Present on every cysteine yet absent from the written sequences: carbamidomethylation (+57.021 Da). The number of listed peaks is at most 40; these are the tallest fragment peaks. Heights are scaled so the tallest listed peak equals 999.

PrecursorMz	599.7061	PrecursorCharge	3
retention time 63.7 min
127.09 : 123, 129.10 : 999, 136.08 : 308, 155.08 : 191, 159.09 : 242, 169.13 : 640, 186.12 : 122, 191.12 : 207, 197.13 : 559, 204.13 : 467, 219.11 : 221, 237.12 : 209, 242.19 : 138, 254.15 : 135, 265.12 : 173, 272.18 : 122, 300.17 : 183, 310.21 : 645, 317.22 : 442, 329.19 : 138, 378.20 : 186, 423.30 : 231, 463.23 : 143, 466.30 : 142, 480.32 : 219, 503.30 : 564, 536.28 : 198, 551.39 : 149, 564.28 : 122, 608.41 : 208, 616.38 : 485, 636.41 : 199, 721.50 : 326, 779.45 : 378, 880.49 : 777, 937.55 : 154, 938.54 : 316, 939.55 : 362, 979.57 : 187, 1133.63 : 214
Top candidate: IKPVLLGPVTYLWLGK 0.99
Theoretical neutral mass: 1796.0964 Da
Intensity explained: 62%
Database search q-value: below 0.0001
Observed mass: 1796.096 Da
Peak identities: 129.10 is y1-H2O, 880.49 is y7, 310.21 is internal-PVL, 503.30 is y4, 616.38 is y5, 204.13 is y2, 317.22 is y3, 779.45 is y6, 721.50 is b7, 136.08 is Imm-Y, 159.09 is Imm-W, 423.30 is internal-PVLL, 480.32 is internal-PVLLG, 1133.63 is y10, 979.57 is y8, 378.20 is internal-TYL, 551.39 is b5, 463.23 is internal-YLW, 242.19 is b2, 254.15 is internal-GPV, 186.12 is y2-H2O

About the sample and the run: Digestion was done with trypsin. Fragmentation was carried out by HCD, with Q Exactive HF as the instrument.